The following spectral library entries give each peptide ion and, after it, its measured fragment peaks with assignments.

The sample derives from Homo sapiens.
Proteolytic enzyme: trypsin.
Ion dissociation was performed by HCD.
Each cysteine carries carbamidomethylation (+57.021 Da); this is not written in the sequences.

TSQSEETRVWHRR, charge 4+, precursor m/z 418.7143
116.07: 15
129.10: 9
143.08: 8
149.02: 26
161.09: 27 (a2)
175.12: 32 (y1)
189.09: 19 (b2)
198.09: 9
216.10: 16
244.17: 26
326.15: 13
337.53: 24 (y7^3)
344.16: 13
388.20: 15
388.86: 12
389.19: 12
403.20: 12
452.57: 53 (y10^3)
470.23: 13
481.23: 12
483.58: 20
489.25: 21
489.58: 100
495.25: 22 (y11^3)
497.28: 8 (y7-17^2)
506.58: 15
518.26: 9
524.27: 42 (y12^3)
525.75: 9
533.26: 14
534.26: 13
562.30: 8
580.32: 13
581.79: 27
610.30: 10
626.32: 8 (y9-17^2)
669.84: 14 (y10-17^2)
678.35: 33 (y10^2)
717.38: 8
919.42: 16 (b8)
P(correct): 0.95

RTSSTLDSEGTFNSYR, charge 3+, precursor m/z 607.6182
101.07: 21
102.06: 27 (imm E)
110.07: 39
120.08: 66 (imm F)
129.10: 65
136.08: 40 (imm Y)
147.11: 29
173.13: 29
175.12: 54 (y1)
187.14: 39 (int. TL-28)
197.13: 20 (int. TL-18)
201.12: 25
213.12: 41
215.14: 30 (int. TL)
217.08: 19 (int. SE)
221.13: 20
229.09: 18
296.20: 27
367.20: 25
395.27: 24
425.21: 24 (y3)
515.26: 31 (b5-18)
533.27: 77 (b5)
539.26: 55 (y4)
646.35: 46 (b6)
686.33: 56 (y5)
761.38: 95 (b7)
787.38: 32 (y6)
826.39: 29 (y7-18)
830.40: 25 (b8-18)
844.40: 100 (y7)
848.41: 29 (b8)
871.38: 29
885.45: 37
886.36: 27
973.44: 18 (y8)
977.45: 19 (b9)
999.45: 27
1013.51: 22
1100.50: 17
P(correct): 0.99

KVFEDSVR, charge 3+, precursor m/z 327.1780
116.07: 6
120.08: 84 (imm F)
129.10: 80
130.05: 9
133.09: 6
158.09: 12 (y1-17)
159.11: 16 (int. SV-28)
174.99: 93
175.12: 100 (y1)
181.11: 7 (y3^2)
183.15: 14
187.11: 6 (int. SV)
210.16: 13 (b2-18)
211.14: 9 (b2-17)
212.10: 7
213.12: 5
219.15: 6 (int. VF-28)
227.07: 7
228.17: 15 (b2)
231.15: 41
247.14: 5 (int. VF)
249.12: 13 (int. FE-28)
251.00: 21
257.16: 8 (y2-17)
274.19: 67 (y2)
277.12: 8 (int. FE)
347.24: 18 (a3)
357.23: 19 (b3-18)
358.21: 10 (b3-17)
361.22: 97 (y3)
367.16: 11
375.24: 45 (b3)
412.23: 9
458.23: 26 (y4-18)
476.24: 52 (y4)
486.28: 6 (b4-18)
504.28: 11 (b4)
569.27: 23
587.28: 19 (y5-18)
619.31: 8 (b5)
P(correct): 0.99